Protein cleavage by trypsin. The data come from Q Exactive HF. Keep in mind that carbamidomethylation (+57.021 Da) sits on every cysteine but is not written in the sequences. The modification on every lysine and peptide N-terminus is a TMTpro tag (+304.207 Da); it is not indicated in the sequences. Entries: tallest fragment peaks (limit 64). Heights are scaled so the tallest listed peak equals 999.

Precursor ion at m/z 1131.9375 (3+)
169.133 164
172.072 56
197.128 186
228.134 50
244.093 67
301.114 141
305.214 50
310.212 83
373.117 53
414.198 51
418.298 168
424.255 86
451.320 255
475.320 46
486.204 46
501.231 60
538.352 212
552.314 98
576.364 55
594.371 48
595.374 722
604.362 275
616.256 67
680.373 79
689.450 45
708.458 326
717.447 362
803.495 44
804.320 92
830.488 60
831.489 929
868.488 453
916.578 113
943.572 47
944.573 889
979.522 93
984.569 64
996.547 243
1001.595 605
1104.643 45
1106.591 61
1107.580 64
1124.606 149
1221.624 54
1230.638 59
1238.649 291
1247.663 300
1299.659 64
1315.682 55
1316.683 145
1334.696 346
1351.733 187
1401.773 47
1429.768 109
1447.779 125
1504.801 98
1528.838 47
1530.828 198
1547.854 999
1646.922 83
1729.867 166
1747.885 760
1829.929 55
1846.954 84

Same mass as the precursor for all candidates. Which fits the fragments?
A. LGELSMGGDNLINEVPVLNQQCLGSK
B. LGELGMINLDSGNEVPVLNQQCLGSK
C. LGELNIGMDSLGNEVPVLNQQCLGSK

Option C.

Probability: 0.99
Interpreted peaks: 1547.854 y11, 831.489 b5, 944.573 b6, 1747.885 b14, 595.374 y3, 1001.595 b7, 868.488 y5, 717.447 b4, 1334.696 b10, 708.458 y4, 1247.663 b9, 1238.649 y8, 604.362 b3, 451.320 y1, 996.547 y6, 538.352 y2, 1530.828 y11-17, 1351.733 y9, 197.128 int(VP), 418.298 b1, 1729.867 b14-18, 169.133 int(VP-28), 1124.606 y7, 1316.683 b10-18, 301.114 int(GNE), 1447.779 b11, 916.578 a6, 1429.768 b11-18, 552.314 int(PVLNQ), 1504.801 b12, 979.522 y6-17, 424.255 int(PVLN), 1846.954 b15, 310.212 int(PVL), 1646.922 y12, 680.373 int(PVLNQQ), 244.093 int(NE), 984.569 b7-17, 1107.580 y7-17, 1106.591 y7-18, 1230.638 b9-17, 172.072 int(GN), 576.364 a3, 1829.929 b15-17, 1221.624 y8-17, 414.198 int(GELN), 228.134 int(LN), 305.214 whole tag, 475.320 b2, 689.450 a4, 803.495 a5